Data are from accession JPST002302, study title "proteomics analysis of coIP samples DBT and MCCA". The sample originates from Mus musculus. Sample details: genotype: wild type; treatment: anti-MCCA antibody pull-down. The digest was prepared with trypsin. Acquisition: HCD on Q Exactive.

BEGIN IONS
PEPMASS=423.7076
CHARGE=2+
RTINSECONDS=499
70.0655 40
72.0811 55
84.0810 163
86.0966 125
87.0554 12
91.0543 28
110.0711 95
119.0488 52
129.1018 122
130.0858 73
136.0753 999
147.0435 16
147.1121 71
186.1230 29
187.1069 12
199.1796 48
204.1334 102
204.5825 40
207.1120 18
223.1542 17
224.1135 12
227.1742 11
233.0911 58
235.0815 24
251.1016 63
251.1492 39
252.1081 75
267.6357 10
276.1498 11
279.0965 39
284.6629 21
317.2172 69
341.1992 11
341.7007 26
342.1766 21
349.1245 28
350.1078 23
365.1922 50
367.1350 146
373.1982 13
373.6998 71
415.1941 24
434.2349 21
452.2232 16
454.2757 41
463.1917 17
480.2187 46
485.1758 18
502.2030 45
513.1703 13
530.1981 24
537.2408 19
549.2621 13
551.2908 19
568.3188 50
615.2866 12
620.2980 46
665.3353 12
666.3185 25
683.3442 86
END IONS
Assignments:
- 84.0810: K-NH3 immonium
- 110.0711: H immonium
- 129.1018: y1-H2O
- 130.0858: y1-NH3
- 147.1121: y1
- 186.1230: y2-H2O
- 187.1069: y2-NH3
- 204.1334: y2
- 341.1992: y3
- 415.1941: precursor-NH3++
Proposed peptides:
* KM[Oxidation]ETHGK, probability 90%
Molecular formula: C34H59N11O12S
Calculated mass: 845.4065 Da
Source protein: Protein BCAP (Odf2l, Q9D478)
Position in protein: 316-322
Neutral mass: 845.401 Da